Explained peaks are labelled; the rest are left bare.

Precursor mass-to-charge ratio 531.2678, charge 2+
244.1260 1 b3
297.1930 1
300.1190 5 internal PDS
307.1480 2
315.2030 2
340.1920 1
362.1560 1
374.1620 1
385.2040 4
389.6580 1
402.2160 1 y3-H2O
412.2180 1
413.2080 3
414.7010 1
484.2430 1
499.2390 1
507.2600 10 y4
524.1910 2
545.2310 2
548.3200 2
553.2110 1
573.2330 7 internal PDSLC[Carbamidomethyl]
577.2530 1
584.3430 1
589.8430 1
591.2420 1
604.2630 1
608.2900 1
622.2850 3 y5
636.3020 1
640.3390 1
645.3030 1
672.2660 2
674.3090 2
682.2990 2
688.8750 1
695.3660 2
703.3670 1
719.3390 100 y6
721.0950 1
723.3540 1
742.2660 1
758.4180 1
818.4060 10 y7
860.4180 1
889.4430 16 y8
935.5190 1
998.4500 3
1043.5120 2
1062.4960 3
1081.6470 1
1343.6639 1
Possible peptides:
1. ATAVPDSLC[Carbamidomethyl]K: secure
Modified residues: carbamidomethylation on C9
Explained intensity: 70%
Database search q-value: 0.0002
Protein: Ankyrin-2 (Ank2, Q8C8R3)
Protein positions: 3729-3738
Protein's organism: Mus musculus
Measured neutral mass: 1060.521 Da
Residues the ladder does not order: A1-T2, S7-K10

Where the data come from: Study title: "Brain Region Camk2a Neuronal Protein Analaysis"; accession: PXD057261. The sample under study is from Mus musculus. The digest was prepared with trypsin. Data acquired on timsTOF Pro.